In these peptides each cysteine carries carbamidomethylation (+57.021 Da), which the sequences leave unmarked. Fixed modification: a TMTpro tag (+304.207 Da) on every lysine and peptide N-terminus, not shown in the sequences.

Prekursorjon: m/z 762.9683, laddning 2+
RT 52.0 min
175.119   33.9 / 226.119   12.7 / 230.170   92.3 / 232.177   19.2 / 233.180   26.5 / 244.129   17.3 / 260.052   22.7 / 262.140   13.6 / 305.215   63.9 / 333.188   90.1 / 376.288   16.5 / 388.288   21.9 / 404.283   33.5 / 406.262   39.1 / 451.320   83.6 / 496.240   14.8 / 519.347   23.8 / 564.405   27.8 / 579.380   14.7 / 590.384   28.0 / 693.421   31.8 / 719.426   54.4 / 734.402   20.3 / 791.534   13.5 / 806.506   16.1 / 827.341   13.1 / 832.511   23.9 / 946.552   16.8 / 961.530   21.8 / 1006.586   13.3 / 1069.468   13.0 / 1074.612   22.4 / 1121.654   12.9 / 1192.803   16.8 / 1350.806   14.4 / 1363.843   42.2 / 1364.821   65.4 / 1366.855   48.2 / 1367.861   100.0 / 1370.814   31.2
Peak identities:
y1 451.320
y2 579.380
y3 693.421
y4 806.506
y6 1006.586
b1 406.262
b2 519.347
b3 590.384
b4 719.426
b5 832.511
b6 946.552
b7 1074.612
intact tag 305.215
Peptide candidates:
- TLAEINQK: very high, 99%
Modified residues: only the fixed ones
Chemical formula: C55[13C]14H119N13[15N]4O20
Precursor mass error: +3.4 ppm
Share of listed intensity explained: 34%
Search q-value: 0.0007
Protein match: BRCA1-associated RING domain protein 1 (BARD1, Q99728)
Position in protein: 210-217
Precursor neutral mass: 1523.922 Da
Order taken from the database: none

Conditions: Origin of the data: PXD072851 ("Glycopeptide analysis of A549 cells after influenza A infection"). Sample details: organism: Homo sapiens; influenza A virus; strain: A549; material: cells; fraction: F14. The peptides result from digestion with trypsin. Fragmentation by HCD.